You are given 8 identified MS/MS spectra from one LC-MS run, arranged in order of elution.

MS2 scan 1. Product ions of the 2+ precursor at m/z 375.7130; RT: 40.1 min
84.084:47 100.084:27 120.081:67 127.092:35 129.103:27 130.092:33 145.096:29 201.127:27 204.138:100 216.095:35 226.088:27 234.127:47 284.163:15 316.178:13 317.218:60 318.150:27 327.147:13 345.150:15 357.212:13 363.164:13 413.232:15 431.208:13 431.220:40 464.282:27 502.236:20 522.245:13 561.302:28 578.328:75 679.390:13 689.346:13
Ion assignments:
ion	m/z
y(2)	204.14
y(5)	578.33
Imm-F	120.08
y(3)	317.22
a(2)	145.10
y(5)-NH3	561.30
y(1)-H2O	129.10
y(4)	464.28
y(6)	679.39
int. TNF	363.16
Proposed sequence: ATNFLGK
Reliability: very high, 99%
Modifications: none
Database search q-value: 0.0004
Precursor neutral mass: 749.411 Da
Order taken from the database: G6-K7

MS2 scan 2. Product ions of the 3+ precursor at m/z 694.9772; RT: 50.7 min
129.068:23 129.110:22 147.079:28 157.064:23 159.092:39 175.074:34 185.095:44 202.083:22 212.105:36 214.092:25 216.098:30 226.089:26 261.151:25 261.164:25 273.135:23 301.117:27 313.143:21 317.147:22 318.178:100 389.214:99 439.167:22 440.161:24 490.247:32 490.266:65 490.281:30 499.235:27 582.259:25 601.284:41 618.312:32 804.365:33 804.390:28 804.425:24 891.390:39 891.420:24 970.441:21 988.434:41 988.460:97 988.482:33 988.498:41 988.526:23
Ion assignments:
ion	m/z
y(4)	318.18
y(5)	389.21
y(6)	490.27
y(7)-NH3	601.28
Imm-W	159.09
b(2)	175.07
y(10)	988.48
y(7)	618.31
int. TN	216.10
a(2)	147.08
y(8)	804.39
b(4)-H2O	301.12
y(3)	261.15
y(9)	891.42
int. TTN	317.15
int. SGG	202.08
Proposed sequence: SSSGSSGGATTNTPSWQTAGGGK
Reliability: high, 90%
Modifications: none
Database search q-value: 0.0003
Precursor neutral mass: 2081.910 Da
Order taken from the database: S3-T13, G21-K23

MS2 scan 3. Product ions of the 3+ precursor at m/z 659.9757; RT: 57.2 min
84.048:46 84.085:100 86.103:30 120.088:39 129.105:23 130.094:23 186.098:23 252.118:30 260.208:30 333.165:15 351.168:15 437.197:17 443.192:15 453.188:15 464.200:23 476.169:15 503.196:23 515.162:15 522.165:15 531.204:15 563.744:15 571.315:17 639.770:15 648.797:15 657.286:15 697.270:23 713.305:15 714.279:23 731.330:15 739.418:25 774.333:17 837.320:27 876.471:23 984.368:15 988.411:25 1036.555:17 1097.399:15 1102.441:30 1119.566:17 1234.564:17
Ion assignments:
ion	m/z
b(9)	1102.44
y(6)	739.42
b(8)	988.41
b(6)-NH3	714.28
y(7)	876.47
y(9)	1119.57
b(6)-H2O	713.31
b(11)-H2O(2+)	639.77
Proposed sequence: KAEQNC(cam)QENHGQFFIK
Reliability: high, 90%
Modifications: carbamidomethylation on C6
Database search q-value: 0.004
Species: Helicobacter pylori
Precursor neutral mass: 1976.905 Da
Order taken from the database: K1-Q7, G11-K16

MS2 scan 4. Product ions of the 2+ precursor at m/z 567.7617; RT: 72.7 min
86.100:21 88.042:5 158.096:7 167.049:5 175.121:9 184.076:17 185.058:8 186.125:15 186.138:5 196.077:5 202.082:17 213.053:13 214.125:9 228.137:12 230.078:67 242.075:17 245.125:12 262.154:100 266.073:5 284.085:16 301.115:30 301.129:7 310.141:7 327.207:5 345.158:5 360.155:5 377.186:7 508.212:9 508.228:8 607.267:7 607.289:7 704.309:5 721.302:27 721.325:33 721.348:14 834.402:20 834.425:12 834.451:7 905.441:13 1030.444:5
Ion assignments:
ion	m/z
y(2)	262.15
b(2)	230.08
y(6)	721.33
b(3)	301.12
a(2)	202.08
b(3)-NH3	284.09
y(8)	905.44
b(2)-NH3	213.05
int. IN	228.14
y(2)-NH3	245.13
y(7)	834.43
y(4)	508.21
y(1)	175.12
y(5)	607.29
y(6)-NH3	704.31
y(3)-NH3	360.16
int. NVM	345.16
Proposed sequence: NDAINVMDSR
Reliability: very high, 99%
Modifications: none
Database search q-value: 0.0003
Precursor neutral mass: 1133.509 Da
Order taken from the database: N1-D2, M7-D8

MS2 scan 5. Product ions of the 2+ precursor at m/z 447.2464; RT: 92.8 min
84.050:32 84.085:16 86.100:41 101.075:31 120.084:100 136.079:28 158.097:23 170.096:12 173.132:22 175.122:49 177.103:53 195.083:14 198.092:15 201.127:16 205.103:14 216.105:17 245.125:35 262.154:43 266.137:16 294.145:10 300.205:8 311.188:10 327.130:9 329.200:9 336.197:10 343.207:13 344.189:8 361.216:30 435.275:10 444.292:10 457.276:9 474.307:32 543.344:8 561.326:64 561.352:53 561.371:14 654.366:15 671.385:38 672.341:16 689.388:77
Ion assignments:
ion	m/z
Imm-F	120.08
y(6)	689.39
y(5)	561.33
a(2)	177.10
y(1)	175.12
y(2)	262.15
y(6)-H2O	671.39
y(2)-NH3	245.13
y(4)	474.31
y(3)	361.22
y(3)-H2O	343.21
y(6)-H2O(2+)	336.20
y(4)-NH3	457.28
y(3)-NH3	344.19
Proposed sequence: GFQSLVSR
Reliability: very high, 99%
Modifications: none
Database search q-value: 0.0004
Precursor neutral mass: 892.478 Da
Order taken from the database: G1-F2

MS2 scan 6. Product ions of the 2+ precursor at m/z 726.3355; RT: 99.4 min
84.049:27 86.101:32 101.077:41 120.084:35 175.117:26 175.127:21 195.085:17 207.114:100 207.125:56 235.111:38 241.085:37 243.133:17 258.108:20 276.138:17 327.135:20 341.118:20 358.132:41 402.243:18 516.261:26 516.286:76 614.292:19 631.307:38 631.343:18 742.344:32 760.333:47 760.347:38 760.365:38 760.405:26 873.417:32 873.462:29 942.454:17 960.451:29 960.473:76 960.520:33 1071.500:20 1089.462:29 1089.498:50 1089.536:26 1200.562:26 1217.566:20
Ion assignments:
ion	m/z
a(2)	207.11
y(4)	516.29
y(8)	960.47
int. DNQ	358.13
b(2)	235.11
y(5)	631.31
y(6)	760.37
y(6)-H2O	742.34
y(1)	175.12
y(9)	1089.54
y(10)-NH3	1200.56
y(9)-H2O	1071.50
int. QE	258.11
y(10)	1217.57
y(5)-NH3	614.29
y(3)	402.24
y(8)-H2O	942.45
int. LE	243.13
Proposed sequence: SFQESLEDNQVR
Reliability: very high, 99%
Modifications: none
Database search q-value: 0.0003
Precursor neutral mass: 1450.656 Da
Order taken from the database: S1-F2, S5-L6, Q10-V11

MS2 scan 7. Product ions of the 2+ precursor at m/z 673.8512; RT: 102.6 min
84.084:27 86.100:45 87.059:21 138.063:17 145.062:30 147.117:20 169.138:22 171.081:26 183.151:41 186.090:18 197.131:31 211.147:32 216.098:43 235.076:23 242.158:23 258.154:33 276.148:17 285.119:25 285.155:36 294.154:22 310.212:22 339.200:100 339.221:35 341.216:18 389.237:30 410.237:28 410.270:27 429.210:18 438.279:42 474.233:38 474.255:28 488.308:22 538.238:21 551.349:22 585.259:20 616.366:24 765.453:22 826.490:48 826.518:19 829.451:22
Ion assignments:
ion	m/z
y(7)	826.49
b(3)	216.10
b(2)	145.06
y(3)	389.24
y(5)	616.37
y(4)	488.31
Proposed sequence: SGAM(ox)SAPIQVLEK
Reliability: very high, 99%
Modifications: oxidation on M4
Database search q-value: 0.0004
Species: Helicobacter pylori
Precursor neutral mass: 1345.688 Da
Order taken from the database: S1-G2, M4-A6, P7-I8, L11-K13

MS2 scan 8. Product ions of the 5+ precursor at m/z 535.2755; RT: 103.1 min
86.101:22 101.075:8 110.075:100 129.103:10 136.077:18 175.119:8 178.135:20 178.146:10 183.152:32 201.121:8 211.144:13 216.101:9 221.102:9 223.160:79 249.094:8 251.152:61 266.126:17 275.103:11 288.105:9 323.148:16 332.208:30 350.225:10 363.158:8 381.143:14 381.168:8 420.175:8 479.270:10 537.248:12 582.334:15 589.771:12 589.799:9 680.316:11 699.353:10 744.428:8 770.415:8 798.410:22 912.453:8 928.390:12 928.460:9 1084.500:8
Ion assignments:
ion	m/z
a(2)	223.16
b(2)	251.15
b(3)-H2O	332.21
b(7)	798.41
Imm-Y	136.08
int. GQH	323.15
y(5)	582.33
b(10)(2+)	589.77
b(3)	350.23
y(1)-H2O	129.10
b(6)	699.35
b(4)	479.27
y(8)	912.45
Proposed sequence: HLVEYGVHQDVTPIATNTDGQHLK
Reliability: high, 90%
Modifications: none
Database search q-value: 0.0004
Species: Helicobacter pylori
Precursor neutral mass: 2671.341 Da
Order taken from the database: H1-L2, Y5-G6, H8-D10, V11-T16, N17-D19, G20-K24

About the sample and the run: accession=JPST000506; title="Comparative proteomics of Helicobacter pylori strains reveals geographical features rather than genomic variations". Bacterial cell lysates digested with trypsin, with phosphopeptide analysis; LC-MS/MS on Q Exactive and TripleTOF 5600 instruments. The sample: organism: Helicobacter pylori. Digestion of the proteins employed trypsin.